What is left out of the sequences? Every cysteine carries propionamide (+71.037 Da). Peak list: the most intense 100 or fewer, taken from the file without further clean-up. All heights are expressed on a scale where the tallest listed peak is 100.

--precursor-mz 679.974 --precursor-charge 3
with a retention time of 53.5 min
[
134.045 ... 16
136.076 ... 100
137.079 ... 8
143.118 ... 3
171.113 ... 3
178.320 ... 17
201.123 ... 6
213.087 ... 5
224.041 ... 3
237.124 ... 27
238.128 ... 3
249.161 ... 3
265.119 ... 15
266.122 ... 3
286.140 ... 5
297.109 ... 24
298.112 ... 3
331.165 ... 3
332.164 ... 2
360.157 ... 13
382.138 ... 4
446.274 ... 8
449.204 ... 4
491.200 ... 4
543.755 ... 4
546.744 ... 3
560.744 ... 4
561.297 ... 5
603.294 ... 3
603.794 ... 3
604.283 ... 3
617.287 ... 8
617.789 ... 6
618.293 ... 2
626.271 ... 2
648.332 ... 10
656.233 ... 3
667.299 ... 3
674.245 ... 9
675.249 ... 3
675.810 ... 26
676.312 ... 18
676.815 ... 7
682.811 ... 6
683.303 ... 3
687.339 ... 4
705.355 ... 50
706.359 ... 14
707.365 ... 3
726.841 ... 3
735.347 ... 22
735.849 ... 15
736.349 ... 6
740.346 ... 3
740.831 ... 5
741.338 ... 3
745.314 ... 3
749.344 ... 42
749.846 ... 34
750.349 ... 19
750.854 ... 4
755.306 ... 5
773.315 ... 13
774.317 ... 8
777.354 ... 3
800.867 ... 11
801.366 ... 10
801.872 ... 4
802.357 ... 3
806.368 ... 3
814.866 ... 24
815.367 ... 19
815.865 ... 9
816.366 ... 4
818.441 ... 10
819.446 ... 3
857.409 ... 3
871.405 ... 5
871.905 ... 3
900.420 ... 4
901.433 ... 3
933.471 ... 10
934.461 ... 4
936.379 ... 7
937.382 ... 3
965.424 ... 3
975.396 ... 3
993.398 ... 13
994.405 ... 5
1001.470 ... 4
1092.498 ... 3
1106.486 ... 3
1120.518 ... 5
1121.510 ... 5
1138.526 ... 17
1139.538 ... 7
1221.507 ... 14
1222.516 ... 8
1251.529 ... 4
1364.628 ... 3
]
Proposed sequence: TYLNGDHVTHPDFMLYD (confident)
Formula: C92H128N22O29S
Monoisotopic mass: 2036.8938 Da
Share of listed intensity explained: 55%
Cleavages seen: 9 of 16
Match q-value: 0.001
Termini: one end was not made by the enzyme
Peaks accounted for:
- 134.045: y1
- 136.076: immonium Y
- 137.079: immonium Y isotope
- 201.123: internal VT
- 213.087: internal PD
- 237.124: a2
- 238.128: a2 isotope
- 265.119: b2
- 266.122: b2 isotope
- 297.109: y2
- 298.112: y2 isotope
- 360.157: internal PDF
- 491.200: internal PDFM
- 560.744: y9-H2O++
- 604.283: internal PDFML
- 667.299: b12-NH3++
- 675.810: b12++
- 676.312: b12++ isotope
- 676.815: b12++ 2nd isotope
- 740.346: b13-H2O++
- 740.831: b13-NH3++
- 741.338: b13-NH3++ isotope
- 749.344: b13++
- 749.846: b13++ isotope
- 750.349: b13++ 2nd isotope
- 750.854: b13++ 3rd isotope
- 814.866: b14++
- 815.367: b14++ isotope
- 815.865: b14++ 2nd isotope
- 816.366: b14++ 3rd isotope
- 871.405: b15++
- 871.905: b15++ isotope
- 900.420: b8
- 1001.470: b9
- 1120.518: b10-H2O
- 1121.510: b10-NH3
- 1138.526: b10
- 1139.538: b10 isotope

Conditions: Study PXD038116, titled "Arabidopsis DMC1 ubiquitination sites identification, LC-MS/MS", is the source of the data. The sample: organism: Arabidopsis thaliana; material: recombinant DMC1 protein purified from Escherichia coli; treatment: in vitro ubiquitination assay. enzyme=trypsin. The mass spectrometer was Orbitrap Fusion Lumos.